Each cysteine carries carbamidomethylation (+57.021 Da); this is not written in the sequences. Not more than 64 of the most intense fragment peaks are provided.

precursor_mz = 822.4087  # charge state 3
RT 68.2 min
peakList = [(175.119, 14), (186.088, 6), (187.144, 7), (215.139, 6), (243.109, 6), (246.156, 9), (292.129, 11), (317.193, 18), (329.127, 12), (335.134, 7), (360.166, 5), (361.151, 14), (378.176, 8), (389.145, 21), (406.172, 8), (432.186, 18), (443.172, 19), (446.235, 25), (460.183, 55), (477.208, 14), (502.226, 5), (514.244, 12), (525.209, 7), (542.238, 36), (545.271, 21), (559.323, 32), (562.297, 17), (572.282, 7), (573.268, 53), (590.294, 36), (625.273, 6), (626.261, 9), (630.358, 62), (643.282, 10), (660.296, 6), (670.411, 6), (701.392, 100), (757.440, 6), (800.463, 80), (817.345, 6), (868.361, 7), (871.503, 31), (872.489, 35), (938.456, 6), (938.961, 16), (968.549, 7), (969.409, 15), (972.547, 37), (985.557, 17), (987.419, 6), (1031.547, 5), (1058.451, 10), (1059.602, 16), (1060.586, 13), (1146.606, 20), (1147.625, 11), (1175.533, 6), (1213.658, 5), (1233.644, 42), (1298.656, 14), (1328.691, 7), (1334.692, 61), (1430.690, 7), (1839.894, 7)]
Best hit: ANGYAIPACNVTSSSTAVAALEAAR, probability 0.98
PTMs: only the fixed ones; Formula: C103H169N31O37S; Calculated monoisotopic mass: 2464.2016 Da; Matched intensity: 71%; Source protein: Fructose-bisphosphate aldolase (SMACR_08213, A0A8S8ZDL3); Protein positions: 28-52
Annotated peaks: 175.119 -> y1; 186.088 -> b2; 243.109 -> b3; 246.156 -> y2; 292.129 -> int GYA; 317.193 -> y3; 329.127 -> int PAC; 335.134 -> int NGY; 378.176 -> a4; 389.145 -> b4-NH3; 406.172 -> b4; 443.172 -> int PACN; 446.235 -> y4; 460.183 -> b5-NH3; 477.208 -> b5; 542.238 -> int PACNV; 559.323 -> y5; 562.297 -> a6; 572.282 -> b6-H2O; 573.268 -> b6-NH3; 590.294 -> b6; 630.358 -> y6; 701.392 -> y7; 800.463 -> y8; 871.503 -> y9; 972.547 -> y10; 1146.606 -> y12; 1233.644 -> y13; 1334.692 -> y14

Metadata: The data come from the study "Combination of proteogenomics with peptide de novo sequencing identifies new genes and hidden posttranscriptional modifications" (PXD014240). Source organism: Sordaria macrospora. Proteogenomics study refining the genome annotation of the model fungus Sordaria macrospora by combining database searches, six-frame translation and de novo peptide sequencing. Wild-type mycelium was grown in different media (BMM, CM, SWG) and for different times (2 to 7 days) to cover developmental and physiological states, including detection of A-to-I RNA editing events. Sample details: strain: R19027 (wild type); genotype: wild type; genome: PRJNA391581; material: mycelium; time: 7 days; medium: BMM liquid medium; method: trypsin digestion, pH 8. The peptides result from digestion with trypsin.